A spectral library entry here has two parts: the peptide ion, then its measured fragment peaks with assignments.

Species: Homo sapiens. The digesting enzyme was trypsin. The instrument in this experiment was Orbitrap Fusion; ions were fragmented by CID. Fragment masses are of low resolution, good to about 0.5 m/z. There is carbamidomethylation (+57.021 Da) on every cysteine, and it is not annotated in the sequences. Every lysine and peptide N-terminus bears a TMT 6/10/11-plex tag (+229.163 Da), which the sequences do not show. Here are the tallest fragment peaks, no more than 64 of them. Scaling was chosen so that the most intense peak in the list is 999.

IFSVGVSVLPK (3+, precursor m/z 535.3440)
237.08 17
272.09 17
293.61 18
376.32 10
423.55 13
460.49 13
471.97 23
473.29 318 y2
474.26 39 y2 isotope
479.94 83
480.73 67
500.89 187 b8-H2O++
509.93 149 b8++
514.53 21 y8++
517.26 44
528.04 20
528.85 12
529.52 42 p-H2O+++
531.31 37
532.29 15
557.35 19
558.36 18
565.64 51
566.42 999 b9++
586.44 123 y3
587.58 11 y3 isotope
617.24 15
621.22 24
632.39 10
644.24 32
645.21 42
646.32 16
666.78 31
698.62 12
732.43 11
733.42 16
832.48 14
846.53 16
847.43 12
901.59 23 b7-H2O
919.57 17
959.48 11
1018.66 24 b8
1131.71 14
Conf.: firm

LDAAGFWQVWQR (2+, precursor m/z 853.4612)
315.18 159
343.29 101 b1
458.25 702 b2
472.09 78
489.34 105 y3
527.15 92
529.32 149 b3
600.28 150 b4
651.28 86
657.29 200 b5
697.53 117
744.29 77
774.38 85
804.43 444 b6
805.78 82
809.92 100
813.54 196
829.49 296
832.35 129
835.54 176
838.69 134
841.55 161
844.43 149 p-H2O++
845.07 225
846.81 85
880.07 77
881.98 76
885.72 97
902.59 154 y6
905.97 141
909.59 83
937.33 147
942.00 126
946.40 124
949.61 114
955.29 117
962.63 81
964.42 263
966.39 84
969.93 124
980.28 114
988.19 109
1009.43 190
1018.77 131
1049.76 180
1058.73 106
1087.04 75
1106.61 340 y8
1114.76 76
1118.61 225 b8
1119.80 90 b8 isotope
1177.62 236 y9
1201.38 94
1217.72 519 b9
1248.72 999 y10
1249.69 145 y10 isotope
1329.67 81
1363.72 405 y11
1364.70 83 y11 isotope
1531.89 115 b11
1548.87 136
1549.97 84
1550.83 101
1551.86 273
Conf.: good